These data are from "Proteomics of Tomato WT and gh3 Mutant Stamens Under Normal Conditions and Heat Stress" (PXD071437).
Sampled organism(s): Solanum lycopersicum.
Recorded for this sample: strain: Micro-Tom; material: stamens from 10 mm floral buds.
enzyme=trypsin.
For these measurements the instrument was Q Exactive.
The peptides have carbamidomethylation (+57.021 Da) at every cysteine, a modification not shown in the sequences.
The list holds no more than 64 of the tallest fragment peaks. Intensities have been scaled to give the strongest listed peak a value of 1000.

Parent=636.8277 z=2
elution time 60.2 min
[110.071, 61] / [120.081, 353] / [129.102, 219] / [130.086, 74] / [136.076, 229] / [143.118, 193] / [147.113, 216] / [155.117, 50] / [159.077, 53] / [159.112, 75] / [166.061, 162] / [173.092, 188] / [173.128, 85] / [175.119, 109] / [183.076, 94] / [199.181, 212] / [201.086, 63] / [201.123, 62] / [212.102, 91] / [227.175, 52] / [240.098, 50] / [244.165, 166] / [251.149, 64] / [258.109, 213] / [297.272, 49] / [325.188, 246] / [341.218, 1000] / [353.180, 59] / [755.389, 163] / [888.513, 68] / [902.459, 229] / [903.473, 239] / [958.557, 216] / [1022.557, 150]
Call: EAGIFGEEVPPK
Estimated probability: 99%
PTMs: none | Molecular formula: C58H89N13O19 | Organism: Solanum lycopersicum | Measured neutral mass: 1271.641 Da
Fragment annotation:
[110.071, 61] ? / [120.081, 353] imm. F / [129.102, 219] y(1)-H2O / [130.086, 74] y(1)-NH3 / [136.076, 229] ? / [143.118, 193] ? / [147.113, 216] y(1) / [155.117, 50] ? / [159.077, 53] ? / [159.112, 75] ? / [166.061, 162] ? / [173.092, 188] a(2) / [173.128, 85] ? / [175.119, 109] ? / [183.076, 94] b(2)-H2O / [199.181, 212] ? / [201.086, 63] b(2) / [201.123, 62] ? / [212.102, 91] ? / [227.175, 52] ? / [240.098, 50] b(3)-H2O / [244.165, 166] y(2) / [251.149, 64] ? / [258.109, 213] b(3) / [297.272, 49] ? / [325.188, 246] ? / [341.218, 1000] y(3) / [353.180, 59] b(4)-H2O / [755.389, 163] y(7) / [888.513, 68] ? / [902.459, 229] y(8) / [903.473, 239] ? / [958.557, 216] ? / [1022.557, 150] ?